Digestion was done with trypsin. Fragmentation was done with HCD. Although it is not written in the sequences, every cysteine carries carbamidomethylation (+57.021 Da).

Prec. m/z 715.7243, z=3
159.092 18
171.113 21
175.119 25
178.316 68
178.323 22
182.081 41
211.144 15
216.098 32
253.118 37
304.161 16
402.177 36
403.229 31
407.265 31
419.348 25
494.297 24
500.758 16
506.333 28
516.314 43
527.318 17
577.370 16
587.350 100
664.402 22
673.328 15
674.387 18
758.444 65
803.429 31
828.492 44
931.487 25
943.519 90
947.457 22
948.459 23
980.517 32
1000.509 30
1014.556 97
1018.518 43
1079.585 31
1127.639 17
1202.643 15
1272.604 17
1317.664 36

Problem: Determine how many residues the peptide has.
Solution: 19 amino acid residues.

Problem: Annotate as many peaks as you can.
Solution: 175.119 y1; 304.161 y2; 403.229 y3; 516.314 y4; 587.350 y5; 828.492 y7; 943.519 y8; 1014.556 y9; 1127.639 y10; 527.318 b5; 674.387 b6; 803.429 b7; 931.487 b8; 1018.518 b9; 1202.643 b11; 1317.664 b12; 211.144 b2-NH3; 1000.509 b9-H2O; 500.758 b9-H2O++; 171.113 int VA; 216.098 int QS

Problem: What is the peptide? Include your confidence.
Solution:
- KVALDFEQSLADLQALVER [secure]